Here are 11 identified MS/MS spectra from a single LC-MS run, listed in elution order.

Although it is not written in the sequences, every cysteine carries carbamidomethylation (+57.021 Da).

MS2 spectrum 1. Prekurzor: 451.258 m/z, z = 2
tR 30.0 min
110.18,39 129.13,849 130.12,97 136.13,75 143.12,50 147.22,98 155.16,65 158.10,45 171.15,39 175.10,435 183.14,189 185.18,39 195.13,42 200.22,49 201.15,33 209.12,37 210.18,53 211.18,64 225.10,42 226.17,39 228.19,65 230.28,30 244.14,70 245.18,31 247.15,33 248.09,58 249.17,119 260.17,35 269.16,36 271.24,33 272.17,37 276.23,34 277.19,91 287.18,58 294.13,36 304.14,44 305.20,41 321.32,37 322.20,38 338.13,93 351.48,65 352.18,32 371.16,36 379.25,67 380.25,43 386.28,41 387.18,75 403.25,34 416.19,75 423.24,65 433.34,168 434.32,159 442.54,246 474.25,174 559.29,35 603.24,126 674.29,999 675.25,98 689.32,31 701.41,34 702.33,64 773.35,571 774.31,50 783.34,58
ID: KVAEAVER
How sure: very strong
Calculated mass: 900.5029 Da
Peak identities: y1-NH3 = 158.10; y1 = 175.10; a2 = 200.22; b2-H2O = 210.18; b2-NH3 = 211.18; b2 = 228.19; a3 = 271.24; y2 = 304.14; y6 2+ = 338.13; y3 = 403.25; precursor-H2O 2+ = 442.54; y4 = 474.25; y5 = 603.24; y6 = 674.29; y6 isotope = 675.25; y7 = 773.35; y7 isotope = 774.31

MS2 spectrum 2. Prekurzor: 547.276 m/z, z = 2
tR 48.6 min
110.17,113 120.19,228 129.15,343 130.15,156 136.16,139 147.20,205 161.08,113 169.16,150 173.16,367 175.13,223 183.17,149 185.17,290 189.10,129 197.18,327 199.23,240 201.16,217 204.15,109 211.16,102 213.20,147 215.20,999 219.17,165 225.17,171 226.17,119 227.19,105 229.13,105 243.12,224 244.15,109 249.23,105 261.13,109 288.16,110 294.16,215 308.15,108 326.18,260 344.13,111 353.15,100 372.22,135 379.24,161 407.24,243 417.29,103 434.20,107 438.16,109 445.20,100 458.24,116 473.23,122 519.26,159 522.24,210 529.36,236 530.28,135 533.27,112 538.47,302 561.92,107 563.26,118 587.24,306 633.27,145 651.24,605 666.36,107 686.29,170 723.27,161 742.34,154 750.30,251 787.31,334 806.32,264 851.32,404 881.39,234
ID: EITVEDLM[+15.9949]K
How sure: very strong
Calculated mass: 1092.5373 Da
Peak identities: y1-H2O = 129.15; y1 = 147.20; a2 = 215.20; b2-H2O = 225.17; b2 = 243.12; y2 = 294.16; b3-H2O = 326.18; b3 = 344.13; y3 = 407.24; y4 = 522.24; precursor-H2O 2+ = 538.47; y5-H2O = 633.27; y5 = 651.24; y6 = 750.30; y7 = 851.32

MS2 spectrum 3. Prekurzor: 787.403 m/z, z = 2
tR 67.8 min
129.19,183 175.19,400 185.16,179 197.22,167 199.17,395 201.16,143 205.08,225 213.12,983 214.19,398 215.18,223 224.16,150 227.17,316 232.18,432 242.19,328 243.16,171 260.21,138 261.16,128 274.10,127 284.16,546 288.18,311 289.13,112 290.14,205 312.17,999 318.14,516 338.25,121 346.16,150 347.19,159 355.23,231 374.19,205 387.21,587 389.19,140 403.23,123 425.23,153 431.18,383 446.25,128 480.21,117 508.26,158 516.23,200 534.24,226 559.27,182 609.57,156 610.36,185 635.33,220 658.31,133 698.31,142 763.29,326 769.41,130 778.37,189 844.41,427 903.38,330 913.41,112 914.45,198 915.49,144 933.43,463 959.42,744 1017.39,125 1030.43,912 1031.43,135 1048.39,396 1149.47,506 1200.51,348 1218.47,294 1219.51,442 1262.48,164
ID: AGINLNDLGFADPTR
How sure: strong
Calculated mass: 1572.7896 Da
Peak identities: b2 = 129.19; y1 = 175.19; b3-H2O = 224.16; b3 = 242.19; b4-H2O = 338.25; y3-H2O = 355.23; y5 = 559.27; b7 = 698.31; y7 = 763.29; precursor-H2O 2+ = 778.37; y11 = 1218.47

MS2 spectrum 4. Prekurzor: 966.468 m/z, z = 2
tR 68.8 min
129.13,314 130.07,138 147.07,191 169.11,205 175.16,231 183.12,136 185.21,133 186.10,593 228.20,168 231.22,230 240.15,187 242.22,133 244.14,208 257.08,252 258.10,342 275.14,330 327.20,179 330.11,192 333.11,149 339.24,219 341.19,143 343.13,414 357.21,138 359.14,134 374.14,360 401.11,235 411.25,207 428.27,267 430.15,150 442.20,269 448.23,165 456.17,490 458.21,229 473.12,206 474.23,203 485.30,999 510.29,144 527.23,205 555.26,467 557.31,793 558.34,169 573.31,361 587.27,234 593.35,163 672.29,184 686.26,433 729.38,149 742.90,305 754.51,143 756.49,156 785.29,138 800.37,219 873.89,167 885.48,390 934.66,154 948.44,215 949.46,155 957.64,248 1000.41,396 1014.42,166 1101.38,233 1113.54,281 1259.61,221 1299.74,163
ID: GQFDGQWLDERDPLQK
How sure: very strong
Calculated mass: 1930.9173 Da
Peak identities: y1-H2O = 129.13; y1 = 147.07; b2-NH3 = 169.11; b2 = 186.10; y2-H2O = 257.08; y2-NH3 = 258.10; y2 = 275.14; b3 = 333.11; b4-H2O = 430.15; b4 = 448.23; y4 = 485.30; y9 2+ = 557.31; y12 2+ = 742.90; y6 = 756.49; y13 2+ = 800.37; y14 2+ = 873.89; y7 = 885.48; precursor-H2O 2+ = 957.64; y8 = 1000.41; y9 = 1113.54; y10 = 1299.74

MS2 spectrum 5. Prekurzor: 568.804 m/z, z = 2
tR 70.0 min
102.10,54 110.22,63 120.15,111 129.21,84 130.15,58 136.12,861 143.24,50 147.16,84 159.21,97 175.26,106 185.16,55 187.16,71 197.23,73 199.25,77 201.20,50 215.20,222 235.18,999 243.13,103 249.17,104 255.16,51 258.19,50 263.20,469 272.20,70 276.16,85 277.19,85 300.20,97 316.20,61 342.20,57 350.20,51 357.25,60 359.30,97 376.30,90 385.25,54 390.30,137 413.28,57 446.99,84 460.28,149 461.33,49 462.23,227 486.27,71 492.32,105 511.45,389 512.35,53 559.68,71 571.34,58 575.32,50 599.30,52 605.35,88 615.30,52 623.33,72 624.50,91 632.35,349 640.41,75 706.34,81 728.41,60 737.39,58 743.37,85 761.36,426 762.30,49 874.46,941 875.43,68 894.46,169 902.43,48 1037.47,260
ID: VYLEGLWEK
How sure: very strong
Calculated mass: 1135.5914 Da
Peak identities: Y immonium = 136.12; y1 = 147.16; W immonium = 159.21; a2 = 235.18; y2-H2O = 258.19; b2 = 263.20; y2 = 276.16; b3 = 376.30; y3 = 462.23; y4 = 575.32; y5-NH3 = 615.30; y5 = 632.35; y6-H2O = 743.37; y6 = 761.36; y6 isotope = 762.30; y7 = 874.46; y7 isotope = 875.43; y8 = 1037.47

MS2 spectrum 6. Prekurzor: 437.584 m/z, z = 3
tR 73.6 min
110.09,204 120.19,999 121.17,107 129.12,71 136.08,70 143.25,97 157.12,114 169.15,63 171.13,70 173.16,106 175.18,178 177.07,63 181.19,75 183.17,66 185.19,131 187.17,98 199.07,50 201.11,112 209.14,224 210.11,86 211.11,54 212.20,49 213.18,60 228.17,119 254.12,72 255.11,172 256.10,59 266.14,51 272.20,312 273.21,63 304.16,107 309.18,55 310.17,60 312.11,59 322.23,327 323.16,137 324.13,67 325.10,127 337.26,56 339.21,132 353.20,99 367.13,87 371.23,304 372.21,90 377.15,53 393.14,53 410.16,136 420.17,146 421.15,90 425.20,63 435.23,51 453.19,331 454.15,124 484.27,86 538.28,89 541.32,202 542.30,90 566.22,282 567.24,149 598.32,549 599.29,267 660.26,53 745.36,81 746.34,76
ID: HALMLFGGIVPR
How sure: very strong
Calculated mass: 1309.7329 Da
Peak identities: H immonium = 110.09; F immonium = 120.19; y1-H2O = 157.12; y1 = 175.18; a2 = 181.19; b2 = 209.14; y2-H2O = 254.12; y2-NH3 = 255.11; y2 = 272.20; b3-H2O = 304.16; b3 = 322.23; y3-H2O = 353.20; y3 = 371.23; y3 isotope = 372.21; a4 = 425.20; b4-H2O = 435.23; b4 = 453.19; b4 isotope = 454.15; y4 = 484.27; a5 = 538.28; y5 = 541.32; y5 isotope = 542.30; b5 = 566.22; y6 = 598.32; y6 isotope = 599.29; y7 = 745.36

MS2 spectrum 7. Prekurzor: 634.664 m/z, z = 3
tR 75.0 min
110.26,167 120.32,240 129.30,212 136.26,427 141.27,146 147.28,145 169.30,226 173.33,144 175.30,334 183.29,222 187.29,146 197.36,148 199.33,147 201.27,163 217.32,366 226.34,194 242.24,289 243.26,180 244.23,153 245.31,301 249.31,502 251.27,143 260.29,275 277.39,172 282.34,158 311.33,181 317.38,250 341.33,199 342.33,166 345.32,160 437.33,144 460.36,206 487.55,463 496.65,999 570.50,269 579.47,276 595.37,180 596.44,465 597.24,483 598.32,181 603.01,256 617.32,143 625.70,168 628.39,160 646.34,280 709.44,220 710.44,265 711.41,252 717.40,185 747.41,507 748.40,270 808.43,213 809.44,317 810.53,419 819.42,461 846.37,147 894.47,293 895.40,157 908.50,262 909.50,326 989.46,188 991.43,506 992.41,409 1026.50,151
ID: VTVMASGVPAGLGEPVFDR
How sure: strong
Calculated mass: 1900.9717 Da
Peak identities: y1 = 175.30; b2 = 201.27; y5 2+ = 317.38; y3 = 437.33; y11 2+ = 579.47; b7 = 646.34; y7 = 819.42; y9 = 989.46

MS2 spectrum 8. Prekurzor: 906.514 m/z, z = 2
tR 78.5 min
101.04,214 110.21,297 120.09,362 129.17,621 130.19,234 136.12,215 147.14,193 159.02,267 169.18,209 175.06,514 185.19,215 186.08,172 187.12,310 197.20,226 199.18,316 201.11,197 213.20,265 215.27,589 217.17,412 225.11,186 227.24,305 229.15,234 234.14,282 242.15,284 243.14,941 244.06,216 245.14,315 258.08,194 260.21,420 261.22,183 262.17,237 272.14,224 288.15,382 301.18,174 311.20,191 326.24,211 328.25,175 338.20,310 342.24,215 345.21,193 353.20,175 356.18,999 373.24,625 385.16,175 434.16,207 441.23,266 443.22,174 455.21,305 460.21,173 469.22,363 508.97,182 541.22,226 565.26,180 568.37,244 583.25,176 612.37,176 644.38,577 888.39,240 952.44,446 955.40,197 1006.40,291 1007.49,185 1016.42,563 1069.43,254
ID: EILIVVEPM[+15.9949]QPLSISK
How sure: very strong
Calculated mass: 1811.0114 Da
Peak identities: y1-H2O = 129.17; y1 = 147.14; b2-H2O = 225.11; y2 = 234.14; b2 = 243.14; a3 = 328.25; b3-H2O = 338.20; b3 = 356.18; y4 = 434.16; a4 = 441.23; y8 2+ = 460.21; b4 = 469.22; y9 2+ = 508.97; b5 = 568.37; y6 = 644.38; y9 = 1016.42

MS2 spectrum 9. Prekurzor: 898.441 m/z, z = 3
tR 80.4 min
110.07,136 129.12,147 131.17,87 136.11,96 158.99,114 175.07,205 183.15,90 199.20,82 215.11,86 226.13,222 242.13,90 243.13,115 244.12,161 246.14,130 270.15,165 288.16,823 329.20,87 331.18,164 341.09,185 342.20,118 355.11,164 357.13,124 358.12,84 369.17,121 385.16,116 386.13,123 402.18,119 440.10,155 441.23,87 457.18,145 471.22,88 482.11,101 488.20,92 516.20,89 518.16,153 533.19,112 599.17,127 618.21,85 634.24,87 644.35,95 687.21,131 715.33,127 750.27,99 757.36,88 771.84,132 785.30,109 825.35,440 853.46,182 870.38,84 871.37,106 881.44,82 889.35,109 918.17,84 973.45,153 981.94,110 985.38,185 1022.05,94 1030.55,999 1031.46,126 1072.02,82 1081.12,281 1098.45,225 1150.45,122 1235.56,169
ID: ASENMTPQEYIGHHLNNLQLDLR
How sure: very strong
Calculated mass: 2692.3027 Da
Peak identities: H immonium = 110.07; Y immonium = 136.11; b2 = 158.99; y1 = 175.07; y2-H2O or b3-H2O = 270.15; y2 = 288.16; y3-H2O or b4-NH3 = 385.16; y3-NH3 = 386.13; b4 = 402.18; y4 = 516.20; b5 = 533.19; b6 = 634.24; y5 = 644.35; y12 2+ = 715.33; y6 = 757.36; y13 2+ = 771.84; y14 2+ or y7-H2O = 853.46; y7 = 871.37; y15 2+ = 918.17; y16 2+ = 981.94; y8 = 985.38; y17 2+ = 1030.55; y9 = 1098.45; y10 = 1235.56

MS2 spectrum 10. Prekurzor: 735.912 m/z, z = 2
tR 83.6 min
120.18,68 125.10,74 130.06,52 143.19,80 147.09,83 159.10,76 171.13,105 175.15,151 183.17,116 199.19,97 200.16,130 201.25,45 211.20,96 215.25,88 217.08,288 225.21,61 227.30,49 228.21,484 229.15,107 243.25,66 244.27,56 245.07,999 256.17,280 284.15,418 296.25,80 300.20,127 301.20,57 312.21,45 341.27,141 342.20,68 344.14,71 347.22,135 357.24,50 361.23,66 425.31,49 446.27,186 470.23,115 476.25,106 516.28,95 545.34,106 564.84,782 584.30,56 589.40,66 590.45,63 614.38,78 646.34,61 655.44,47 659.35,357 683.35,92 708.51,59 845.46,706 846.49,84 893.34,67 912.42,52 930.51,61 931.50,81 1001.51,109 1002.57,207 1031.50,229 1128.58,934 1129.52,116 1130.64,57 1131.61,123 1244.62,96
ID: INLEANNLLDTIK
How sure: strong
Calculated mass: 1469.8090 Da
Peak identities: y1-NH3 = 130.06; y1 = 147.09; a2 = 200.16; b2-NH3 = 211.20; b2 = 228.21; y2-NH3 = 243.25; b3 = 341.27; y3-NH3 = 344.14; y3 = 361.23; b4 = 470.23; y4 = 476.25; y5 = 589.40; b6 = 655.44; y8-H2O = 912.42; y8 = 930.51; y9 = 1001.51

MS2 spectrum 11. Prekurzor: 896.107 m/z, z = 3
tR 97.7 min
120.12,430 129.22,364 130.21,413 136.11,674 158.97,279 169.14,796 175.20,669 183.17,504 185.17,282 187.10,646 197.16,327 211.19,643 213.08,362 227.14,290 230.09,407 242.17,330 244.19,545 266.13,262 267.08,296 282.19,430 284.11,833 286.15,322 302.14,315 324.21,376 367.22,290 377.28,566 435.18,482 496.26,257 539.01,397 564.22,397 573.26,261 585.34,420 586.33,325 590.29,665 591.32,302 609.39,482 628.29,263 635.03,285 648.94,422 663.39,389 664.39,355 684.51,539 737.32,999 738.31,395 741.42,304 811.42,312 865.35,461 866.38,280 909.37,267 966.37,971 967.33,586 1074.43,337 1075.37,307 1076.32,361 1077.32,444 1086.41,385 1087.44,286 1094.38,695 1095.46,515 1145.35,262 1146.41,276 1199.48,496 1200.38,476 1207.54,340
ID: GEVPLIGFSGSPWTLATYM[+15.9949]VEGGSSK
How sure: strong
Calculated mass: 2685.2996 Da
Peak identities: F immonium = 120.12; y1-H2O = 129.22; Y immonium = 136.11; W immonium = 158.97; b2 = 187.10; b3 = 286.15; y5 = 435.18; b5 = 496.26; y6 = 564.22; y11 2+ = 573.26; b6 = 609.39; y7 = 663.39; y16 2+ = 865.35; y10 = 1074.43; y11 = 1145.35; b22-H2O 2+ = 1146.41

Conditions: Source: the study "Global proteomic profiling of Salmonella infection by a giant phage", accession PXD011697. The material is from Salmonella phage SPN3US. The sample: material: cells; medium: M9CA medium with glucose. The proteins were cleaved with trypsin. Spectra from Orbitrap Fusion Lumos. Low-resolution MS/MS; allow 0.5 m/z on fragment masses.